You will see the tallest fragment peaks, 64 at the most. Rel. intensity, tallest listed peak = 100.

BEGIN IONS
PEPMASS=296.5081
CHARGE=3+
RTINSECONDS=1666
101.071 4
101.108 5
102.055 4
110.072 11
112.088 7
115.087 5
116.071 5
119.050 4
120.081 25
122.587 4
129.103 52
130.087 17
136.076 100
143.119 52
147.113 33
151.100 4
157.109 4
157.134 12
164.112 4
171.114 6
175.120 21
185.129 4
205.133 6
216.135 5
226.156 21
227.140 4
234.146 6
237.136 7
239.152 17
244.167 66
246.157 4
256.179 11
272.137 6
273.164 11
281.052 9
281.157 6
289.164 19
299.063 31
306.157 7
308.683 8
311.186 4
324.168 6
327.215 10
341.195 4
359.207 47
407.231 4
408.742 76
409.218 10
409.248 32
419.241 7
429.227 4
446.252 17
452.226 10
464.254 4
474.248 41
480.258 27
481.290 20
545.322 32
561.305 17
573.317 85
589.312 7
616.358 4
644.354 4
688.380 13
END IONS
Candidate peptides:
1. AVRPGYPK - 99%
PTMs: none | Precursor mass error: -0.0 ppm | Intensity explained: 56% | Cleavages seen: 7 of 7 | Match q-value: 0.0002 | From protein: Vitronectin (VTN, P04004) | Location: 187-194 | Residues the ladder does not order: none
Fragment assignments: [(101.108, "Imm-K"), (112.088, "Imm-R-17"), (122.587, "y2^2+"), (129.103, "y1-18"), (130.087, "y1-17"), (136.076, "Imm-Y"), (143.119, "a2"), (147.113, "y1"), (164.112, "b3^2+"), (171.114, "b2"), (226.156, "y2-18"), (227.140, "y2-17"), (244.167, "y2"), (256.179, "int. VR"), (281.157, "y5^2+"), (311.186, "int. RPG"), (327.215, "b3"), (359.207, "y6^2+"), (407.231, "y3"), (408.742, "y7^2+"), (464.254, "y4"), (474.248, "int. RPGY"), (481.290, "b5"), (561.305, "y5"), (616.358, "a6"), (644.354, "b6")]

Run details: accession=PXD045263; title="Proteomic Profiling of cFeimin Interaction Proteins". Taxonomy: Homo sapiens. Recorded for this sample: strain: HSkMC; material: skeletal muscle cells; genotype: overexpression of Flag-tagged cFeimin; treatment: adenoviral infection; bait Flag-cFeimin; time: 48 h differentiation; extract: anti-Flag (DYKDDDK) agarose pull-down; fraction: gel region 50-75 kDa. The sample was digested using trypsin. Instrument used: Orbitrap Fusion. Fragmentation used: HCD.